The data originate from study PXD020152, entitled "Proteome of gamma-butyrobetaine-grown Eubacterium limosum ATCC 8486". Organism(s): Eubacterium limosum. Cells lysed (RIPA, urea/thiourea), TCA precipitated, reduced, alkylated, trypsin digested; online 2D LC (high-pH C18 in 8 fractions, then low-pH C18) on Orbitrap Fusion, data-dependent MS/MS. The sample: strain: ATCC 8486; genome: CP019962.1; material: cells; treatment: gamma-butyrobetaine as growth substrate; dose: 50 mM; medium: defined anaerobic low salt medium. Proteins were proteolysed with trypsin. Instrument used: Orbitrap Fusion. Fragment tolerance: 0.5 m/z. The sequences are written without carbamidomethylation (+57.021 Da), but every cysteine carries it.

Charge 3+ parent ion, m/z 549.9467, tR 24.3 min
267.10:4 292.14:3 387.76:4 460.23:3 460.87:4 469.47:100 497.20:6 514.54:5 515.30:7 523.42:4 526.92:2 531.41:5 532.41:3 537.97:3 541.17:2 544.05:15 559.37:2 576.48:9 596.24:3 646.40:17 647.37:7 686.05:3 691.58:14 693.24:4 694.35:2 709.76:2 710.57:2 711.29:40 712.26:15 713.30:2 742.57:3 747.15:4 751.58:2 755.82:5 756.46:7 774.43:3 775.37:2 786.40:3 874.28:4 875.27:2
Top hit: HETEVDYKDVATLK
Chance of being right: 99%
Modified residues: none
Chemical formula: C72H114N18O26
Calculated monoisotopic mass: 1646.8152 Da
Intensity explained: 81%
Protein match: Small ribosomal subunit protein bS18 (rpsR, A0A0U3G3L8)
Protein positions: 18-31
Organism: Eubacterium limosum
Observed mass: 1646.818 Da
Stretches of unproven order: T3-E4, V10-K14
What each peak is:
* 267.10 = b2
* 387.76 = y7^2+
* 469.47 = y8^2+
* 497.20 = b4
* 526.92 = y9^2+
* 531.41 = y5
* 544.05 = precursor-18^3+
* 559.37 = b9^2+
* 576.48 = y10^2+
* 596.24 = b5
* 646.40 = y6
* 647.37 = y6 M+1
* 691.58 = y12^2+
* 693.24 = b6-18
* 694.35 = b6-18 M+1
* 711.29 = b6
* 712.26 = b6 M+1
* 755.82 = y13^2+
* 774.43 = y7
* 775.37 = y7 M+1
* 874.28 = b7
* 875.27 = b7 M+1